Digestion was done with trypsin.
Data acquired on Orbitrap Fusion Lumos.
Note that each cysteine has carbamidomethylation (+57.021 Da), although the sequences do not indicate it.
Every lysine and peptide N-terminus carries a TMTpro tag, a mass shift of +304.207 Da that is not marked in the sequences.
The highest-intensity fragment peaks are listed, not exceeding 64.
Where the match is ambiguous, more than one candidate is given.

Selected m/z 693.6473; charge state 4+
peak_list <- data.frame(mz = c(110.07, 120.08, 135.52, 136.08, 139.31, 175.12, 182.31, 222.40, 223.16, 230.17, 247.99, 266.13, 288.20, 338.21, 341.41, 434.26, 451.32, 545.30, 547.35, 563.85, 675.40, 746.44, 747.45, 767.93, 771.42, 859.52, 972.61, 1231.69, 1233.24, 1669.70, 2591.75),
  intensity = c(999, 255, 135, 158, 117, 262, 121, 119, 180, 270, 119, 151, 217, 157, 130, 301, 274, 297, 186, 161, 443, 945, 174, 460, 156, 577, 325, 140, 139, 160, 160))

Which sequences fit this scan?
* ELQALLHQAIEEKDQEIR | confident

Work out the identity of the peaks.
175.12 y1 +R
288.20 y2 +I
545.30 y4 +QE
767.93 y10 2+
434.26 b1 +E
547.35 b2 +L
675.40 b3 +Q
746.44 b4 +A
859.52 b5 +L
972.61 b6 +L
266.13 int HQ
110.07 imm H

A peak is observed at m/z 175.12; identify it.
mz=175.12; ion=y1; description=the last residue (R), charge 1+

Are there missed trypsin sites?
After K13; 1 in total.